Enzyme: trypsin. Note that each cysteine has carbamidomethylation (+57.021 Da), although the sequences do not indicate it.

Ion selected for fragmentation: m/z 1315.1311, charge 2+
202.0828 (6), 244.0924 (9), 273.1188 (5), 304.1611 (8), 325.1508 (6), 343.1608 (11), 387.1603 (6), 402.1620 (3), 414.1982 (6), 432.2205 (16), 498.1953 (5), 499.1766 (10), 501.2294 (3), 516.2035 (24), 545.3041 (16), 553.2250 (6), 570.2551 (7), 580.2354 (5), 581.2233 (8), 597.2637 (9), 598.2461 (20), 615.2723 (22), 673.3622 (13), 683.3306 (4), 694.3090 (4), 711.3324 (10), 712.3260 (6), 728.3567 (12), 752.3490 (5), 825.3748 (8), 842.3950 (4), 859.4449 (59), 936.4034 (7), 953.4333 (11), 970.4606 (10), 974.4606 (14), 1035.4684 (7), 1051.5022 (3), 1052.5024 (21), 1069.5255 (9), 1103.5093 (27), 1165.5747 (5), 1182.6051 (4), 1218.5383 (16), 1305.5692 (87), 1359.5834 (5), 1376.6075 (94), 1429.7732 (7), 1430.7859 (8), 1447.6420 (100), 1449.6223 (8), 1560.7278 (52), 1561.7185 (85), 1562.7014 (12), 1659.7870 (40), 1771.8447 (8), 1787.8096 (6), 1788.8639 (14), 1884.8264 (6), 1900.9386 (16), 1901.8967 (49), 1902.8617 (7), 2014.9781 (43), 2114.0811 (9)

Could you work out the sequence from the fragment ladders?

The neutral mass of the precursor (m/z 1315.1311, 2+) is 2628.248 Da.

The y ions, taken from the C-terminus, build up from water plus a proton (19.018):
y2 304.1611: +285.1433 = maybe E + R, or V + W; order not shown
y3 432.2205: +128.0594 = Q
y4 545.3041: +113.0836 = L/I
y5 673.3622: +128.0581 = Q
y6 859.4449: +186.0827 = W
y7 974.4606: +115.0157 = D
y8 1103.5093: +129.0487 = E
y9 1218.5383: +115.0290 = D
y10 1305.5692: +87.0309 = S
y11 1376.6075: +71.0383 = A
y12 1447.6420: +71.0345 = A
y13 1560.7278: +113.0858 = L/I
y14 1659.7870: +99.0592 = V
y16 1901.8967: +242.1097 = maybe E + L/I, or N + Q; order not shown
y17 2014.9781: +113.0814 = L/I
MH+ - last y ion: 614.28 = residues not identified by this step

b ions read from the N-terminal end; the starting point is a proton (1.007):
b2 202.0828: +201.0755 = maybe N + S; order not shown
b3 273.1188: +71.0360 = A
b4 387.1603: +114.0415 = N
b5 516.2035: +129.0432 = E
b6 615.2723: +99.0688 = V
b7 728.3567: +113.0844 = L/I
b8 842.3950: +114.0383 = N
b9 970.4606: +128.0656 = Q
b10 1069.5255: +99.0649 = V
b11 1182.6051: +113.0796 = L/I

From these steps alone: [gap 201.0755]ANEVLNQVLAASDEDWQLQ[gap 285.1433]. L is written for L/I.

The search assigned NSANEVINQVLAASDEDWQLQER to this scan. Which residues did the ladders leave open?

201.0755 Da is NS, whose residues add up to 201.075.
285.1433 Da is ER, whose residues add up to 285.144.
Peptide mass: 2628.242 Da (calculated).

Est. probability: 0.99
Explained peaks: {"202.08": "b2", "244.09": "internal-NE", "273.12": "b3", "304.16": "y2", "325.15": "internal-NEV-H2O", "343.16": "internal-NEV", "387.16": "b4", "402.16": "internal-SANE", "414.20": "internal-ANEV", "432.22": "y3", "498.20": "b5-H2O", "499.18": "b5-NH3", "516.20": "b5", "545.30": "y4", "597.26": "b6-H2O", "598.25": "b6-NH3", "615.27": "b6", "673.36": "y5", "711.33": "b7-NH3", "728.36": "b7", "825.37": "b8-NH3", "842.40": "b8", "859.44": "y6", "953.43": "b9-NH3", "970.46": "b9", "974.46": "y7", "1052.50": "b10-NH3", "1069.53": "b10", "1103.51": "y8", "1165.57": "b11-NH3", "1182.61": "b11", "1218.54": "y9", "1305.57": "y10", "1359.58": "y11-NH3", "1376.61": "y11", "1447.64": "y12", "1560.73": "y13", "1561.72": "y13 13C", "1659.79": "y14", "1901.90": "y16", "2014.98": "y17"}